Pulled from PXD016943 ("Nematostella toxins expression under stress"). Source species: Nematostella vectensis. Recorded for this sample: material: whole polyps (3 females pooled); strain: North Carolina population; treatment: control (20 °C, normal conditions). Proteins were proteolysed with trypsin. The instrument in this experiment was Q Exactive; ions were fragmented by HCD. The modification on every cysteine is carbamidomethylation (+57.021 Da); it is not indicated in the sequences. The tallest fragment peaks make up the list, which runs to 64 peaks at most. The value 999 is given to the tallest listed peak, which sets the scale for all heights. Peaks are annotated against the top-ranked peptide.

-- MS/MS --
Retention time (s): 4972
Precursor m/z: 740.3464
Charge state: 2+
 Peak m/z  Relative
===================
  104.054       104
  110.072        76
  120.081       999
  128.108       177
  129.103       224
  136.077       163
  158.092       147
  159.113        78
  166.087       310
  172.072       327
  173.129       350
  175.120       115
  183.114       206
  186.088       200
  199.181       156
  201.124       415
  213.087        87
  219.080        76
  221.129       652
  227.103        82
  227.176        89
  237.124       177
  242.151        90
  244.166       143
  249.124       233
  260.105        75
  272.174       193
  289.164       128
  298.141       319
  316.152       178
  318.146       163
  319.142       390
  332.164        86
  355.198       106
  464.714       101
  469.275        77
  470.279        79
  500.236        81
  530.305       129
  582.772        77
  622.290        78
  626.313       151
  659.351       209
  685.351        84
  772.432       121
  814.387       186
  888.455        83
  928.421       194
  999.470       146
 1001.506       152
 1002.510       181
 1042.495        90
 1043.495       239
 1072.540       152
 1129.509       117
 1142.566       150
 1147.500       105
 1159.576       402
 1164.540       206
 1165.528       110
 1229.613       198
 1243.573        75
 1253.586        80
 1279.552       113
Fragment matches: 166.087: y1 +F, 237.124: y2 +A, 1164.540: y11, 582.772: y11++, 1279.552: y12 +D, 201.124: b2 +VT, 316.152: b3 +D, 1129.509: b11, 1243.573: b12 +N, 622.290: b12++, 1147.500: y11-NH3, 183.114: b2-H2O, 298.141: b3-H2O, 173.129: a2, 355.198: int. PEK, 626.313: int. PEKVGD, 104.054: immonium M, 120.081: immonium F
Likeliest peptide: VTDPEKVGDGMNAF
Posterior probability: 60%
Precursor neutral mass: 1478.678 Da